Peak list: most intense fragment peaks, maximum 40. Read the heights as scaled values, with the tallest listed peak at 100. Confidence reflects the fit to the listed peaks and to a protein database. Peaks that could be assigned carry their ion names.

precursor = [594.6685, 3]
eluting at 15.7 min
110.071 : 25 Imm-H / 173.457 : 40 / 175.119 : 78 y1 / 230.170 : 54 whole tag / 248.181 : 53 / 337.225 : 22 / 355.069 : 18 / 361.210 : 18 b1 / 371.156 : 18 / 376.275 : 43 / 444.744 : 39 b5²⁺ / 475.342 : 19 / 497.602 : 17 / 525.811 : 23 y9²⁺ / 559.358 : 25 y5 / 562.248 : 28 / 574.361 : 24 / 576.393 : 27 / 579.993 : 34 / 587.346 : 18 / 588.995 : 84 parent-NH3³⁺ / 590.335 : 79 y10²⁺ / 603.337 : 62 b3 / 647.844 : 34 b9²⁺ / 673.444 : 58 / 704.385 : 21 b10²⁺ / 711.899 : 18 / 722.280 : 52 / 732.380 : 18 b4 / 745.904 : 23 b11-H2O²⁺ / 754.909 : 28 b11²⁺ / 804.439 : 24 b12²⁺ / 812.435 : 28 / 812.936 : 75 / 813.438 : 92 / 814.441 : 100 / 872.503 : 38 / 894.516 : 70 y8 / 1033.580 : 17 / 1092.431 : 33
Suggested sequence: [TMT6plex]-MIEERPTHAITVR [99%]
Calculated mass: 1780.9821 Da; Precursor error: +0.9 ppm; Matched intensity: 45%; Backbone bonds with an ion: 9 of 12; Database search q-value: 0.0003; Source protein: Kinesin-like protein KIF9 (KIF9, Q9HAQ2); Protein's organism: Homo sapiens; Observed mass: 1780.984 Da; Order not fixed by the main ion series: I2-E3, P6-H8

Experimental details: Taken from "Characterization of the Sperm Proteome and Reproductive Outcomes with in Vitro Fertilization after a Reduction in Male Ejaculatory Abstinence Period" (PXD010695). Species of origin: Homo sapiens. Sample conditions: material: sperm from semen; clinical group: normal. The proteins were cleaved with trypsin. Run on Orbitrap Fusion, fragmented with HCD.